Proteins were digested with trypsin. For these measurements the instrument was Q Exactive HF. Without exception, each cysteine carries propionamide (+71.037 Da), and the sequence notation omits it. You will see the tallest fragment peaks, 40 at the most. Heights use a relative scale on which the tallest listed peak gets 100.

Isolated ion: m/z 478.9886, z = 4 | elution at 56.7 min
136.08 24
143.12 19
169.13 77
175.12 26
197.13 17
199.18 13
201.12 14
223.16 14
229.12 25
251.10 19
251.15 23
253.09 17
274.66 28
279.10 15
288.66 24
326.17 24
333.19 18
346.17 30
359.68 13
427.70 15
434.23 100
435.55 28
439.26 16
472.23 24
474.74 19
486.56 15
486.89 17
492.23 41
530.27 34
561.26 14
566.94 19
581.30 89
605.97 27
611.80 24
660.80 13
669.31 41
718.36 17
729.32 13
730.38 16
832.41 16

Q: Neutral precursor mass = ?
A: 1911.925 Da, from (m/z − 1.00728) × 4.

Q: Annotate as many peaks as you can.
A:
175.12	y1 +R
333.19	y3 +SA
434.23	y4 +T
581.30	y5 +F
718.36	y6 +H
359.68	y6(2+)
832.41	y7 +N
530.27	y9(2+) +VQ
611.80	y10(2+) +Y
669.31	y11(2+) +D
492.23	y12(3+) +H
605.97	y15(3+) +VEL
197.13	b2 +PV
326.17	b3 +E
439.26	b4 +L
288.66	b5(2+) +H
346.17	b6(2+) +D
427.70	b7(2+) +Y
472.23	y8-NH3(2+)
660.80	y11-NH3(2+)
729.32	y12-NH3(2+)
169.13	a2
474.74	precursor-NH3(4+)
201.12	int VE-CO
223.16	int LH-CO
229.12	int VE
251.10	int DY-CO
251.15	int LH
253.09	int HD
279.10	int DY
136.08	immonium Y

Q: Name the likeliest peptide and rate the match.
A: PVELHDYVQNHFTSAR (firm, 99%)

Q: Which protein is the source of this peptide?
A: Cytochrome b-c1 complex subunit 2, mitochondrial (UQCRC2, P23004), residues 202 to 217 (shared; other genes: 2).

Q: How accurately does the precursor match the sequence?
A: Theoretical m/z 478.9880; mass error +1.3 ppm.

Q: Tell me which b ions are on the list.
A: b2, b3, b4, b5, b6 and b7.